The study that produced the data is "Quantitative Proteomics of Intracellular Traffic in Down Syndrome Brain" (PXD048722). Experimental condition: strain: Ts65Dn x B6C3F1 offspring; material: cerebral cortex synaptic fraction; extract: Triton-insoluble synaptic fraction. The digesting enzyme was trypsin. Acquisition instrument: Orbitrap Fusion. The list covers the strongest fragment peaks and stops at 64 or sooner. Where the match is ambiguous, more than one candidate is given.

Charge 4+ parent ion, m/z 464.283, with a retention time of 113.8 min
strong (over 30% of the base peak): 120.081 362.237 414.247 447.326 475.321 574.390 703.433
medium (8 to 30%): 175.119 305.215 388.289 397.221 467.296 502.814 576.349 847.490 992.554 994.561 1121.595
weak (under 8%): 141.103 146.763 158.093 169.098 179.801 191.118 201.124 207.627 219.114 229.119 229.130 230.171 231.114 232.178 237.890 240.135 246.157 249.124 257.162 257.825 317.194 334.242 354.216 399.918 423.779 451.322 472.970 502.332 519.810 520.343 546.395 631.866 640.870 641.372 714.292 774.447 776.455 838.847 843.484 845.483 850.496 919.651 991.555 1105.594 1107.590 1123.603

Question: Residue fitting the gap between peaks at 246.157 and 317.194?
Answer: A residue mass of 71.037, that of alanine (A), matches the observed gap of 71.037.

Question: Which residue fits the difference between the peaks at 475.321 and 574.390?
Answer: The interval measures 99.069 and matches valine (V), residue mass 99.068.

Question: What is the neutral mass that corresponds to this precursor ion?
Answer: 1853.103 Da, where the mass equals 4 times (m/z − 1.00728).

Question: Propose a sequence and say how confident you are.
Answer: [TMTpro]-GIVEFASK[TMTpro]PAAR
Conf.: 99%
Could also be: n/a

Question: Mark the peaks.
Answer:
- immonium F, 120.081
- PA-CO internal, 141.103
- y1-NH3, 158.093
- PA internal, 169.098
- y1, 175.119
- FA-CO internal, 191.118
- VE-CO internal, 201.124
- y4²⁺, 207.627
- FA internal, 219.114
- VE internal, 229.119
- y2-NH3, 229.130
- PAA internal, 240.135
- y2, 246.157
- intact tag, 305.215
- y3, 317.194
- a1, 334.242
- b1, 362.237
- y4-NH3, 397.221
- y4, 414.247
- y5²⁺, 423.779
- a2, 447.326
- y6²⁺, 467.296
- b2, 475.321
- SK[TMTpro]-H2O internal, 502.332
- y7²⁺, 502.814
- SK[TMTpro] internal, 520.343
- a3, 546.395
- b3, 574.390
- y8²⁺, 576.349
- y9-H2O²⁺, 631.866
- y9²⁺, 640.870
- y9²⁺ M+1, 641.372
- b4, 703.433
- b5, 850.496

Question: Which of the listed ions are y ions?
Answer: y1, y2, y3, y4, y5, y6, y7, y8 and y9.

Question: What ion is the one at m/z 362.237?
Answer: The ion b1 accounts for m/z 362.237: the first residue (G), charge 1+.

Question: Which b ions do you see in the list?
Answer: b1, b2, b3, b4 and b5.